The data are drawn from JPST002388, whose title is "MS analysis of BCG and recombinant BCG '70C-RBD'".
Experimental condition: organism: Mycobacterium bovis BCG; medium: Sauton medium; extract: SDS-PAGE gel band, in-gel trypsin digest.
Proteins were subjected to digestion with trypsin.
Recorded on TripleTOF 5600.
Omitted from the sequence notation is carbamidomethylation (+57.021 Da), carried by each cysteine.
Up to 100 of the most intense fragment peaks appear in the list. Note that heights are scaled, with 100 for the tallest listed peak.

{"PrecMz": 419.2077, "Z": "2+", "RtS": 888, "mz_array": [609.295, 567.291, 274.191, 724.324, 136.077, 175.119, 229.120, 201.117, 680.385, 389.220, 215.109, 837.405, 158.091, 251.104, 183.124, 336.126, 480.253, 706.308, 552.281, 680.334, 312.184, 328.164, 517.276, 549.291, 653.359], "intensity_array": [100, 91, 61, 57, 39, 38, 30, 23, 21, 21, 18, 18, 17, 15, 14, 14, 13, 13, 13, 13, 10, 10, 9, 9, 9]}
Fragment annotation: [(136.077, "imm Y"), (158.091, "y1-NH3"), (175.119, "y1"), (201.117, "a2"), (229.120, "b2"), (274.191, "y2"), (336.126, "int DGY"), (389.220, "y3"), (552.281, "y4"), (609.295, "y5"), (706.308, "y6-H2O"), (724.324, "y6"), (837.405, "parent")]
First choice: LDGYDVR 0.99
Mods: none | Elemental formula: C36H56N10O13 | Precursor mass error: -2.4 ppm | Share of listed intensity explained: 66% | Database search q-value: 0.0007 | Residues whose order the peaks leave open: none